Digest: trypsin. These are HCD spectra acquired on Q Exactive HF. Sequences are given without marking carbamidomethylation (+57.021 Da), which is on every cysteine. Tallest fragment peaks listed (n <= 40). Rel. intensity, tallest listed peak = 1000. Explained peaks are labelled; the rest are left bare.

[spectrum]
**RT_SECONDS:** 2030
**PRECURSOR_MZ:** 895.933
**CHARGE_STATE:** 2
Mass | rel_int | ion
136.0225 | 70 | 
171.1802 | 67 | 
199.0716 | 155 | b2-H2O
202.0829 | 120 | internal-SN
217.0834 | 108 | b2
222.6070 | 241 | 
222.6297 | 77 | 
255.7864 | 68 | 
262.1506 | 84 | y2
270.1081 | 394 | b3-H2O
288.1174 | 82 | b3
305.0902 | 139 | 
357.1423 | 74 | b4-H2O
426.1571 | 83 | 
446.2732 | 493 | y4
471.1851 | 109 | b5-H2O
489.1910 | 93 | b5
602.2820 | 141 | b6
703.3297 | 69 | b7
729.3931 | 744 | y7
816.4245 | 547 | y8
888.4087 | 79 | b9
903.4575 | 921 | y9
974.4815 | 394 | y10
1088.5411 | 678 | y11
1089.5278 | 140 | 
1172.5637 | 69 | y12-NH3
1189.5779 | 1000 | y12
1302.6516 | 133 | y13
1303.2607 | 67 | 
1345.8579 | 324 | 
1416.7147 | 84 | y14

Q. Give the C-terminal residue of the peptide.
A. Arginine (R).

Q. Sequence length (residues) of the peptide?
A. The peptide is 18 residues long.

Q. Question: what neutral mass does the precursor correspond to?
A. It is 1789.851 Da, since (m/z − 1.00728) × 2 gives that value.

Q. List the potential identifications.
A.
1) DTASNLTNASSPADLASR (99%)

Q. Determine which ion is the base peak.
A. m/z 1189.5779 = y12; the last 12 residues (TNASSPADLASR), charge 1+.